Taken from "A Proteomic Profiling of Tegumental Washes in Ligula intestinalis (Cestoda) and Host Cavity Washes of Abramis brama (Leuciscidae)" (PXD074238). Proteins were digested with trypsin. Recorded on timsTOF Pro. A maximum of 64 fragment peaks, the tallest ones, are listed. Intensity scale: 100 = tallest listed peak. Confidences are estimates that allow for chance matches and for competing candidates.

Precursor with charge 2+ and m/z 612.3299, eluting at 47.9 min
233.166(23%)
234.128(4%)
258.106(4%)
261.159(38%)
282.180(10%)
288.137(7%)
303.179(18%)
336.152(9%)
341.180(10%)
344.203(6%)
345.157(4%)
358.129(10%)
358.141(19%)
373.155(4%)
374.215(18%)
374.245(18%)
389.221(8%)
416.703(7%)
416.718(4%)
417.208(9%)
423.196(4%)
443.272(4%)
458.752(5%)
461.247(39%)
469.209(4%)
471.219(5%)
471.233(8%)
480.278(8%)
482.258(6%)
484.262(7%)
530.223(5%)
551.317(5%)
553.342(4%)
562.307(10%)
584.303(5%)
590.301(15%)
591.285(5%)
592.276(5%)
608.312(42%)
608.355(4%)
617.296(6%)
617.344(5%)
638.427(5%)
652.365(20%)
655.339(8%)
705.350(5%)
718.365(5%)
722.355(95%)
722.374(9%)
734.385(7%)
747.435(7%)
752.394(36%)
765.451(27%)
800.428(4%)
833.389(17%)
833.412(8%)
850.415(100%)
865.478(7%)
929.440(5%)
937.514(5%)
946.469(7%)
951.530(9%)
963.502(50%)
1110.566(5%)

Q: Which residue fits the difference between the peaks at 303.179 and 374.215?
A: For a gap of 71.036, the match is alanine (A), with residue mass 71.037.

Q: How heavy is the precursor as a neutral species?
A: From (m/z − 1.00728) × 2 we get 1222.645 Da.

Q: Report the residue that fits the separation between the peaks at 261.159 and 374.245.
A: The distance between the peaks is 113.086, which fits the residue mass of leucine or isoleucine (L/I), 113.084.

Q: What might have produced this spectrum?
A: LFLQNFSAGAR (99%)

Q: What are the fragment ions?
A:
y3	303.179
y4	374.215
y5	461.247
y6	608.312
y7	722.355
y8	850.415
y9	963.502
y9 2+	482.258
y10	1110.566
b2	261.159
b3	374.245
y6-H2O	590.301
y6-NH3	591.285
y8-NH3	833.389
y8-H2O 2+	416.703
y9-NH3	946.469
b7-NH3	833.412
a2	233.166
FLQ internal	389.221

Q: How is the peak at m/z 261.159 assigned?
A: Ion b2 is the peak at m/z 261.159: the first 2 residues (LF), charge 1+.